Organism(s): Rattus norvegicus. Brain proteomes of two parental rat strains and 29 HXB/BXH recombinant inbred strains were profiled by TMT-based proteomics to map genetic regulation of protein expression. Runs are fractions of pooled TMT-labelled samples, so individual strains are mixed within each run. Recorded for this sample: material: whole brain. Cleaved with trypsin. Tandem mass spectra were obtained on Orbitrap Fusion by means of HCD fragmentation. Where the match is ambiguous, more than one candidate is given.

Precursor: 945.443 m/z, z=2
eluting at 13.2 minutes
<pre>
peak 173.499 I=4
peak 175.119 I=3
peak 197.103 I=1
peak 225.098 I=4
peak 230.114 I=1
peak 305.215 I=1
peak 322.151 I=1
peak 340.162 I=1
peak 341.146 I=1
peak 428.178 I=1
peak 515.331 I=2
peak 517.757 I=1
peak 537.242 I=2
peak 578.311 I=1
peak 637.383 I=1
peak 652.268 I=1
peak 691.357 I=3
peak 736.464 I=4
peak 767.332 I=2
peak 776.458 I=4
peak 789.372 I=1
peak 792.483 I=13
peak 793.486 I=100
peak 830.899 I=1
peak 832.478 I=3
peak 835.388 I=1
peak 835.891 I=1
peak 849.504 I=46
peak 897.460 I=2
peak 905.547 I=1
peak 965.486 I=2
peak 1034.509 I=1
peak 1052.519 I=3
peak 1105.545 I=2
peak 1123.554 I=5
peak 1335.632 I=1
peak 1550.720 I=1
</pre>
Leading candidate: [TMTpro]-GSEGTGTASAPDQSHSP
Match confidence: 0.90
Molecular formula: C70[13C]7H121N21[15N]2O32
Calculated monoisotopic mass: 1888.8724 Da
Backbone bonds with an ion: 6 of 16
Protein's organism: Rattus norvegicus
Explained peaks:
<pre>
peak 173.499 I=4 (?)
peak 175.119 I=3 (?)
peak 197.103 I=1 (?)
peak 225.098 I=4 (?)
peak 230.114 I=1 (?)
peak 305.215 I=1 (cleaved tag)
peak 322.151 I=1 (y3-H2O)
peak 340.162 I=1 (y3)
peak 341.146 I=1 (?)
peak 428.178 I=1 (?)
peak 515.331 I=2 (?)
peak 517.757 I=1 (?)
peak 537.242 I=2 (y5-H2O)
peak 578.311 I=1 (b3)
peak 637.383 I=1 (?)
peak 652.268 I=1 (y6-H2O)
peak 691.357 I=3 (?)
peak 736.464 I=4 (?)
peak 767.332 I=2 (y7)
peak 776.458 I=4 (?)
peak 789.372 I=1 (?)
peak 792.483 I=13 (?)
peak 793.486 I=100 (?)
peak 830.899 I=1 (?)
peak 832.478 I=3 (?)
peak 835.388 I=1 (b15-H2O²⁺)
peak 835.891 I=1 (b15-H2O²⁺+i)
peak 849.504 I=46 (?)
peak 897.460 I=2 (?)
peak 905.547 I=1 (?)
peak 965.486 I=2 (b8)
peak 1034.509 I=1 (b9-H2O)
peak 1052.519 I=3 (b9)
peak 1105.545 I=2 (b10-H2O)
peak 1123.554 I=5 (b10)
peak 1335.632 I=1 (b12)
peak 1550.720 I=1 (b14)
</pre>